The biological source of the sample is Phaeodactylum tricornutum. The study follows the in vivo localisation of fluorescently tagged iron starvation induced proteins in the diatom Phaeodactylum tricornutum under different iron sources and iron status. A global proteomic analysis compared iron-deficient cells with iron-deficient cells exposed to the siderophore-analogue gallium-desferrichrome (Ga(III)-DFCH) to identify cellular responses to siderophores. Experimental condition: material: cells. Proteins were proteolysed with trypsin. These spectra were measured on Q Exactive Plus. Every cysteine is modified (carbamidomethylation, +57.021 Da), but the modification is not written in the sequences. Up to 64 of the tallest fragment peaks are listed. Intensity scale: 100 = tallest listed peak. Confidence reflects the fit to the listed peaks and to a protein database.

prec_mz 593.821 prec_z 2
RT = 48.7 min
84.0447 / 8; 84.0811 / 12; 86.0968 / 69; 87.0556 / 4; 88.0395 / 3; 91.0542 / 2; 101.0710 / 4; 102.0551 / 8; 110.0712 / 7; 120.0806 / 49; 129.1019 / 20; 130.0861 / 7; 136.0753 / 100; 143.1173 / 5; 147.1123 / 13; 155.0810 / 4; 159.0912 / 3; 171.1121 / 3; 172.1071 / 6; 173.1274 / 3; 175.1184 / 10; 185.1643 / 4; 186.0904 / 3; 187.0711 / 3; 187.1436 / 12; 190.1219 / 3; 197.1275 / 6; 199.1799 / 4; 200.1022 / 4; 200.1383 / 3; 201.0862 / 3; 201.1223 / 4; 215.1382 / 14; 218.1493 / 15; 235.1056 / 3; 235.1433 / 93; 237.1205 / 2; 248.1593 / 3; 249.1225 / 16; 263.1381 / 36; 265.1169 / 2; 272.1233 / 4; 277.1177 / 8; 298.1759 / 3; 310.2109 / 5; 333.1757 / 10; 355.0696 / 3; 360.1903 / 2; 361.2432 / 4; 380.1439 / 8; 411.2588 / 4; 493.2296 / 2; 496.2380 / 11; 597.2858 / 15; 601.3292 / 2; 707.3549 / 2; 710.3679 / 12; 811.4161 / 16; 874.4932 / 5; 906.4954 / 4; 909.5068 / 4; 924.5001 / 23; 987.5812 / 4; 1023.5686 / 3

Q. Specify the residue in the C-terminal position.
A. K = lysine.

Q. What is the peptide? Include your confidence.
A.
1. YVLTLTYDAK	secure

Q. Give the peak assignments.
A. immonium K-17 = 84.0811, immonium L/I = 86.0968, immonium D = 88.0395, y1-18 = 129.1019, y1-17 = 130.0861, immonium Y = 136.0753, y1 = 147.1123, internal DA = 187.0711, internal LT-28 = 187.1436, internal LT-18 = 197.1275, y2-18 = 200.1383, y2-17 = 201.1223, internal LT = 215.1382, y2 = 218.1493, a2 = 235.1433, internal TY-28 = 237.1205, b2 = 263.1381, internal TY = 265.1169, y3 = 333.1757, internal TYD = 380.1439, internal LTYD = 493.2296, y4 = 496.2380, y5 = 597.2858, y6 = 710.3679, y7 = 811.4161, y8-18 = 906.4954, y8 = 924.5001, y9 = 1023.5686

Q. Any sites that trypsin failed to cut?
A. Missed sites: 0.

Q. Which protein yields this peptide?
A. Uncharacterized protein (PHATRDRAFT_54686, B7G2A6), residues 688 to 697.

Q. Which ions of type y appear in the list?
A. y1, y2, y3, y4, y5, y6, y7, y8 and y9.